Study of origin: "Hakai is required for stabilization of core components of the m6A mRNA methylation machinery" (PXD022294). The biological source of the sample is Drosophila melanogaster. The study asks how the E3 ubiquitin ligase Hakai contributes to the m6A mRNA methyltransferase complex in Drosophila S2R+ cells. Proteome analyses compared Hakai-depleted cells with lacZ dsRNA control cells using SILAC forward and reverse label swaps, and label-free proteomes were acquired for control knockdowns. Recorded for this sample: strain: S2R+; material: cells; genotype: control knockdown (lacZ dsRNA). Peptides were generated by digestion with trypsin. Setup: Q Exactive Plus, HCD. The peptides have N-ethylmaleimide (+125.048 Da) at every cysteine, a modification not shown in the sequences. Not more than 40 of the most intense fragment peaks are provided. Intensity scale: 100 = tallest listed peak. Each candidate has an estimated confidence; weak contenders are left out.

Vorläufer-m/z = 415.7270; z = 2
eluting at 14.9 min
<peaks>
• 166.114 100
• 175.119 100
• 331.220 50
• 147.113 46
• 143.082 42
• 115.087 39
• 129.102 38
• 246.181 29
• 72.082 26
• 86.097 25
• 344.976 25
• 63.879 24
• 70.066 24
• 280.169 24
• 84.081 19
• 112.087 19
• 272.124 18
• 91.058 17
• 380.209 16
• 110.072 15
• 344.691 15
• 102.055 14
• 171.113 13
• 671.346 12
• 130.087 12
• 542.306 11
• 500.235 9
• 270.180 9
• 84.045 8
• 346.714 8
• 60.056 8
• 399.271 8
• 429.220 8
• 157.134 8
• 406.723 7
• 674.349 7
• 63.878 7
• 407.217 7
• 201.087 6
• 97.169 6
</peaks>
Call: AAEIDRR
Posterior probability: 80%
Lower-ranked matches: AAELDRR (confidence 20%)
These differ only by I and L, which have the same mass.
Neutral mass: 829.439 Da
Interpreted peaks under the best match:
84.045: immonium E-H2O
86.097: immonium L/I
102.055: immonium E
112.087: immonium R-NH3
115.087: a2
143.082: b2
175.119: y1
201.087: internal-AE
272.124: b3
280.169: y4++
331.220: y2
344.691: y5++
380.209: y6++
406.723: prec-H2O++
407.217: prec-NH3++
429.220: y3-NH3
500.235: b5
542.306: y4-NH3
671.346: y5-NH3